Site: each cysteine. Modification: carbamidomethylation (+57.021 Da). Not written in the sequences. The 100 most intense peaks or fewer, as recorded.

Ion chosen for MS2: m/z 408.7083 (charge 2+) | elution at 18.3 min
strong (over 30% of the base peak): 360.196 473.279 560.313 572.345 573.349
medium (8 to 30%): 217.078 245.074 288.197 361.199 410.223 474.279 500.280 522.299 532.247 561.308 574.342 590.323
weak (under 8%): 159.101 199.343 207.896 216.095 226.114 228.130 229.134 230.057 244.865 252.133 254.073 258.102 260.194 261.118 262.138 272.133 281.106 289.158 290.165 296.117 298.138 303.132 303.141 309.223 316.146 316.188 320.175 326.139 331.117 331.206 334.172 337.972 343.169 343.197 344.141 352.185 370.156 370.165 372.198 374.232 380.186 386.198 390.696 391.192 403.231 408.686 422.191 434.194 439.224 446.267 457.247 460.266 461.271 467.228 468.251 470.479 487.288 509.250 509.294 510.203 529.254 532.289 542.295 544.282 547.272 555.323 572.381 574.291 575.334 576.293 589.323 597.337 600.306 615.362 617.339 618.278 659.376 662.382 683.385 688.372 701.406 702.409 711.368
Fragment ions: y2 (289.158), y3 (360.196), y4 (473.279), y5 (572.345), b2 (245.074), b3 (344.141), y2-17 (272.133), y3-17 (343.169), y5-17 (555.323), y6-18 (683.385), a2 (217.078), a3 (316.146), y3 isotope (361.199), y4 isotope (474.279), y5 isotope (573.349)
Best hit: DEVLANR
P(correct): 99%
Explained intensity: 50%; Cleavages seen: 4 of 6; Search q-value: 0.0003; From protein: DNA-dependent protein kinase catalytic subunit (PRKDC, P78527); Organism: Homo sapiens; Precursor neutral mass: 815.402 Da; Residues whose order the peaks leave open: D1-E2, N6-R7

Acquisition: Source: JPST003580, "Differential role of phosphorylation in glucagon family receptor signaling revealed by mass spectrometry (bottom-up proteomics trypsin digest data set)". Species of origin: Homo sapiens. Experimental condition: strain: FreeStyle 293-F; material: cells; treatment: vehicle (DMSO); time: 10 min. The digestion used trypsin.